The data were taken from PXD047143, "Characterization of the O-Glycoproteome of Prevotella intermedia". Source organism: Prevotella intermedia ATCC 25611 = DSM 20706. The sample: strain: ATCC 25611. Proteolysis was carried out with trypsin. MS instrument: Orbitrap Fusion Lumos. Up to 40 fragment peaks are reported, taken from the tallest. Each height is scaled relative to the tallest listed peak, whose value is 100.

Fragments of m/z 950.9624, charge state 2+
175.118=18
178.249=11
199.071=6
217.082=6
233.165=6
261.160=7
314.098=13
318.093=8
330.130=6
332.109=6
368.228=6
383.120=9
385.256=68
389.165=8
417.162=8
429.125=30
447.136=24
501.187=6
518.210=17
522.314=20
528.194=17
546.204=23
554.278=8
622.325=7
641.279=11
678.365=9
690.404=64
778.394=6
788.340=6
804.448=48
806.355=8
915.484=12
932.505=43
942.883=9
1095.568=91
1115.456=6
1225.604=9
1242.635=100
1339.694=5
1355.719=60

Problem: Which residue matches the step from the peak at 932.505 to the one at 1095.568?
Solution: A residue mass of 163.063, that of tyrosine (Y), matches the observed gap of 163.063.

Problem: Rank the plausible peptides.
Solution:
  Q(+0.98)SDDVLFYQNPAHPLR: 99%

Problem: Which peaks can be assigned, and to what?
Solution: 175.118 (y1), 385.256 (y3), 522.314 (y4), 690.404 (y6), 804.448 (y7), 932.505 (y8), 1095.568 (y9), 1242.635 (y10), 1355.719 (y11), 678.365 (y11²⁺), 217.082 (b2), 332.109 (b3), 447.136 (b4), 546.204 (b5), 806.355 (b7), 368.228 (y3-NH3), 915.484 (y8-NH3), 1225.604 (y10-NH3), 199.071 (b2-H2O), 314.098 (b3-H2O), 429.125 (b4-H2O), 528.194 (b5-H2O), 641.279 (b6-H2O), 788.340 (b7-H2O), 518.210 (a5), 233.165 (internal LF-CO), 261.160 (internal LF), 318.093 (internal SDD), 330.130 (internal DDV), 417.162 (internal SDDV)

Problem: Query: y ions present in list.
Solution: y1, y3, y4, y6, y7, y8, y9, y10 and y11.

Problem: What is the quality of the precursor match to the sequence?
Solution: The m/z calculates to 950.9630, so the error is -0.7 ppm.

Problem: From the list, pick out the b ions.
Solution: b2, b3, b4, b5 and b7.

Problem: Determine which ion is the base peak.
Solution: The ion at m/z 1242.635 is y10, corresponding to the last 10 residues (FYQNPAHPLR), charge 1+.